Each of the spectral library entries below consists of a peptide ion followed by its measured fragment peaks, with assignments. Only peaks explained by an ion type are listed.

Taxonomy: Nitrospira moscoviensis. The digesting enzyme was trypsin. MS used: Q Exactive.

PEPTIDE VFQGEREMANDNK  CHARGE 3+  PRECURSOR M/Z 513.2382
BEGIN PEAKS
120.080 / 100 [immonium F]
129.102 / 51 [y1-H2O+]
219.148 / 49 [a2+]
261.154 / 29 [y2+]
147.112 / 19 [y1+]
130.086 / 17 [y1-NH3+]
244.128 / 13 [y2-NH3+]
646.287 / 11 [y11++]
637.774 / 10 [y11-NH3++]
582.254 / 10 [y10++]
247.143 / 9 [b2+]
719.818 / 8 [y12++]
376.182 / 5 [y3+]
276.134 / 5 [FQ internal]
186.088 / 4 [QG internal]
490.221 / 3 [y4+]
637.278 / 3 [y11-H2O++]
112.087 / 3 [immonium R-NH3]
286.151 / 3 [ER internal]
359.155 / 3 [y3-NH3+]
561.265 / 3 [b5+]
243.145 / 2 [y2-H2O+]
230.078 / 2 [ND internal]
1163.505 / 2 [y10+]
573.247 / 2 [b10-NH3++]
692.307 / 2 [y6+]
803.335 / 2 [y7-H2O+]
END PEAKS
ID confidence: 99%

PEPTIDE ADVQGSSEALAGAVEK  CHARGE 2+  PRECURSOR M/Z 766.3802
BEGIN PEAKS
129.102 / 100 [y1-H2O+]
1118.557 / 62 [y12+]
503.281 / 49 [y5+]
574.317 / 48 [y6+]
228.134 / 45 [GAV internal]
286.138 / 41 [b3+]
974.492 / 36 [y10+]
147.112 / 34 [y1+]
258.143 / 32 [a3+]
758.428 / 28 [y8+]
276.153 / 25 [y2+]
375.223 / 24 [y3+]
187.071 / 23 [b2+]
130.086 / 21 [y1-NH3+]
1061.525 / 20 [y11+]
614.810 / 20 [y13-H2O++]
687.394 / 20 [y7+]
285.153 / 18 [VQG internal]
446.255 / 16 [y4+]
887.462 / 14 [y9+]
END PEAKS
ID confidence: 99%

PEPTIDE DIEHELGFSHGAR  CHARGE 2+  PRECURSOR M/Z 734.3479
BEGIN PEAKS
110.071 / 100 [immonium H]
731.352 / 57 [y7+]
844.433 / 48 [y8+]
175.119 / 37 [y1+]
973.470 / 36 [y9+]
267.106 / 35 [EH internal]
201.123 / 32 [a2+]
624.256 / 26 [b5+]
555.768 / 21 [y10++]
1110.526 / 13 [y10+]
112.087 / 11 [immonium R-NH3]
229.114 / 11 [b2+]
495.219 / 10 [b4+]
158.091 / 10 [y1-NH3+]
611.282 / 9 [y11-H2O++]
END PEAKS
ID confidence: 99%

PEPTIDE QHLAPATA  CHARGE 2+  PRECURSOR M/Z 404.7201
BEGIN PEAKS
74.061 / 100 [immonium T]
70.066 / 60 [immonium P]
191.103 / 39 [y2+]
249.098 / 39 [b2-NH3+]
86.097 / 28 [immonium L/I]
90.056 / 28 [y1+]
362.182 / 27 [b3-NH3+]
173.092 / 21 [y2-H2O+]
432.236 / 19 [b4-H2O+]
341.183 / 18 [y4-H2O+]
379.210 / 18 [b3+]
266.126 / 18 [b2+]
433.221 / 18 [b4-NH3+]
248.115 / 16 [b2-H2O+]
110.072 / 15 [immonium H]
450.249 / 14 [b4+]
244.129 / 10 [y3-H2O+]
361.197 / 8 [b3-H2O+]
270.145 / 6 [PAT internal]
84.045 / 5 [immonium Q-NH3]
274.153 / 4 [b5++]
END PEAKS
ID confidence: 98%

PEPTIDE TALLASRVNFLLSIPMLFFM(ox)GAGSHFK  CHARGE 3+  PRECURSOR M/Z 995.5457
BEGIN PEAKS
1421.703 / 100 [y13-CH4SO+]
1471.913 / 68 [a14+]
1368.799 / 58 [b13-H2O+]
1485.695 / 56 [y13+]
1073.618 / 54 [b10+]
286.177 / 51 [b3+]
1499.890 / 45 [b14+]
1186.698 / 45 [b11+]
703.356 / 40 [y7+]
1386.819 / 40 [b13+]
342.184 / 39 [IPM internal]
926.550 / 37 [b9+]
1080.526 / 27 [y10-CH4SO+]
537.311 / 27 [b10++]
997.462 / 24 [y9+]
933.467 / 21 [y9-CH4SO+]
1144.538 / 21 [y10+]
786.391 / 19 [y8-CH4SO+]
743.360 / 19 [y13++]
575.299 / 18 [y5+]
294.182 / 18 [y2+]
1045.616 / 16 [a10+]
431.243 / 14 [y3+]
850.393 / 14 [y8+]
1299.775 / 14 [b12+]
1258.622 / 13 [y11+ 13C]
1158.699 / 11 [a11+]
1257.620 / 11 [y11+]
713.438 / 11 [b7+]
399.262 / 11 [b4+]
518.280 / 10 [y4+]
298.178 / 10 [SIP internal]
463.772 / 9 [b9++]
470.303 / 9 [b5+]
END PEAKS
ID confidence: 90%